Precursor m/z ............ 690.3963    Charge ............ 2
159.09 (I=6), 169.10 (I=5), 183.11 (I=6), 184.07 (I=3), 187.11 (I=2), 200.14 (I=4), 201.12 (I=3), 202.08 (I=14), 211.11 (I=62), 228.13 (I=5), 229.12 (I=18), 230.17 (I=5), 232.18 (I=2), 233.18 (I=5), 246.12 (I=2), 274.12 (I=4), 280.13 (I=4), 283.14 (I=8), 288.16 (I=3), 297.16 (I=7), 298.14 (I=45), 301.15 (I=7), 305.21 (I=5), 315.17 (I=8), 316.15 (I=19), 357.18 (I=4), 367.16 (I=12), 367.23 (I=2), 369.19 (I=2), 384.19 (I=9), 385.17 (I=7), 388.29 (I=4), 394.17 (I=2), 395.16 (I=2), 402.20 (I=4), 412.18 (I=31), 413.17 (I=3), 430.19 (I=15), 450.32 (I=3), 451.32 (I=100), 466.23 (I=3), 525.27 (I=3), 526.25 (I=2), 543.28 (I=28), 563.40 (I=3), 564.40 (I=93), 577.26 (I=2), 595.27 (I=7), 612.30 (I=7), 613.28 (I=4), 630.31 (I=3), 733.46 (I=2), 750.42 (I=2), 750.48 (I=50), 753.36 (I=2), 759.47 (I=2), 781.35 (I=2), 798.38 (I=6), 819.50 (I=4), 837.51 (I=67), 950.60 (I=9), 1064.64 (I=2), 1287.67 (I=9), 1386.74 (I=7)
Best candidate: (+42.01)-SVSNLSWLK(+304.21)
How sure: 99%
Mods: acetylation on the N-terminus and a TMTpro tag on K9 | Molecular formula: C57[13C]7H103N13[15N]2O18 | Explained intensity: 86% | Protein's organism: Rattus norvegicus | Measured neutral mass: 1378.778 Da
Peak identities: y_1 451.32, y_2 564.40, y_3 750.48, y_4 837.51, y_5 950.60, y_6 1064.64, b_2 229.12, b_3 316.15, b_4 430.19, b_5 543.28, b_6 630.31, y_3-NH3 733.46, y_4-H2O 819.50, b_2-H2O 211.11, b_3-H2O 298.14, b_4-H2O 412.18, b_4-NH3 413.17, b_5-H2O 525.27, b_5-NH3 526.25, b_6-H2O 612.30, b_6-NH3 613.28, b_7-H2O 798.38, a_2 201.12, a_3 288.16, a_4 402.20, int(VS-H2O) 169.10, int(SN-H2O) 184.07, int(VS) 187.11, int(NL-CO) 200.14, int(SN) 202.08, int(NL) 228.13, int(SW-CO) 246.12, int(SW) 274.12, int(VSN-H2O) 283.14, int(SNL-H2O) 297.16, int(VSN) 301.15, int(SNL) 315.17, W immonium 159.09, intact tag 305.21

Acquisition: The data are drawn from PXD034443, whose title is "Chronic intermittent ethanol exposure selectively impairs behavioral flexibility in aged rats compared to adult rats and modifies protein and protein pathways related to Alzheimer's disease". The sample material stems from Rattus norvegicus. Protein cleavage by trypsin. Which instrument? Q Exactive HF.